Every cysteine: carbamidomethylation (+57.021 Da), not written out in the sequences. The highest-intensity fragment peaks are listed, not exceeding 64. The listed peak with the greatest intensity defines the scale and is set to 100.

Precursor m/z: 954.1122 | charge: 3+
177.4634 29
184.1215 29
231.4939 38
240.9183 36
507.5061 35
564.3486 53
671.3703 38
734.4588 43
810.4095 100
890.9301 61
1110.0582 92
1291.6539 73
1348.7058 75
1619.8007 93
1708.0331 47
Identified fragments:
564.3486 y4
734.4588 y6
1291.6539 y10
1348.7058 y11
1619.8007 y14
810.4095 y14²⁺
Candidate: SQSTMFSVGGVCPSSGPCNWGIILYR (prob. 0.60); alternatively other (prob. 0.40)
Observed mass: 2859.315 Da

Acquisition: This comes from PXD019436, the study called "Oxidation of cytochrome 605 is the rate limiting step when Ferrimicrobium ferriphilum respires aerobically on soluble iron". Taxonomy: Ferrimicrobium acidiphilum DSM 19497. Sample details: strain: DSM 19497; material: cells. Protease used: trypsin. Instrument = Orbitrap Fusion; fragmentation = HCD.